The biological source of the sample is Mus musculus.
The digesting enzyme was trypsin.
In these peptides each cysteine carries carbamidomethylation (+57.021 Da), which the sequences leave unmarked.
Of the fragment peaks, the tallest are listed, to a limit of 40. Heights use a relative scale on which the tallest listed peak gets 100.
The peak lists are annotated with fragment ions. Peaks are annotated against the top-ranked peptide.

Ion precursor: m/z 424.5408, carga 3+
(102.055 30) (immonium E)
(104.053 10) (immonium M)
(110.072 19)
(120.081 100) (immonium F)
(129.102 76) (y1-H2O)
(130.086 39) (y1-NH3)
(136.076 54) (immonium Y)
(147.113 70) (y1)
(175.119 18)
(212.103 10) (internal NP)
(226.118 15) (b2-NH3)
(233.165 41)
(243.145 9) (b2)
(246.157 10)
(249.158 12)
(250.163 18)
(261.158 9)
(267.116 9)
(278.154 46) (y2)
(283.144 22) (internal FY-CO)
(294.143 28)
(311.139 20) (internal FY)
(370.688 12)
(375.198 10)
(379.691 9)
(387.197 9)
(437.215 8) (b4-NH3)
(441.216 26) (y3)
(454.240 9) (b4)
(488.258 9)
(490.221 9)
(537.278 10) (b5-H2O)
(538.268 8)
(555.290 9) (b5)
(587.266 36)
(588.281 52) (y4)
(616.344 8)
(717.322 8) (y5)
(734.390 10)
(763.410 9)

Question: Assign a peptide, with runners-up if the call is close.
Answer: KNPNTEFYMK
Chance of being right: 0.99

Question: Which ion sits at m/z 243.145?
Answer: m/z 243.145 is labelled b2, which refers to the first 2 residues (KN), charge 1+.

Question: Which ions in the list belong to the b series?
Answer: b2, b4 and b5.

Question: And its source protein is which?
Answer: Cytochrome P450 2A4 (Cyp2a4, P15392), residues 280 to 289; number of other genes with the same peptide: 1.